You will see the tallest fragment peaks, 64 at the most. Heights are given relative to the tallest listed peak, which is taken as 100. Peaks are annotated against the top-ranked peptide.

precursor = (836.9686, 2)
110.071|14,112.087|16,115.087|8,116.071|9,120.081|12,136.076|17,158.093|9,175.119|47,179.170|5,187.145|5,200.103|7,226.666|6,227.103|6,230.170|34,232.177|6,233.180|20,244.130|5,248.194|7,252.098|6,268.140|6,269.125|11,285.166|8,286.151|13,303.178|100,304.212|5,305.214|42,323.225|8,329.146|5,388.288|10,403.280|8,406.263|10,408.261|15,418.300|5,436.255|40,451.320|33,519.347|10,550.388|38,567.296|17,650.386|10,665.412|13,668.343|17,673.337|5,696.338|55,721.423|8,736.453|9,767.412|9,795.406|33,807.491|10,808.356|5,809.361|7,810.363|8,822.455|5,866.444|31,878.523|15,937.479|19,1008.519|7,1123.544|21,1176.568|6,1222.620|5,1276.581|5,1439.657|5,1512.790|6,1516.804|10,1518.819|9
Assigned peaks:
451.320  y1
550.388  y2
665.412  y3
736.453  y4
807.491  y5
878.523  y6
436.255  b1
567.296  b2
696.338  b3
795.406  b4
866.444  b5
937.479  b6
1008.519  b7
1123.544  b8
1222.620  b9
408.261  a1
668.343  a3
767.412  a4
329.146  internal AAAD
305.214  tag ion
Ranking:
1. [TMTpro]-MMEVAAADVK[TMTpro]	99%
Modified residues: a TMTpro tag on the N-terminus and a TMTpro tag on K10
Chemical formula: C60[13C]14H127N13[15N]4O21S2
Theoretical neutral mass: 1671.9185 Da
Backbone bonds with an ion: 9 of 9
Source protein: Cytosolic non-specific dipeptidase (CNDP2, Q96KP4)
Residues: 44-53
Protein's organism: Homo sapiens
Observed mass: 1671.923 Da

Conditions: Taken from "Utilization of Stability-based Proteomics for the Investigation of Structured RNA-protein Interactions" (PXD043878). Sample organism: Homo sapiens. The digestion used trypsin. Spectra were recorded on Orbitrap Exploris 480 using HCD fragmentation.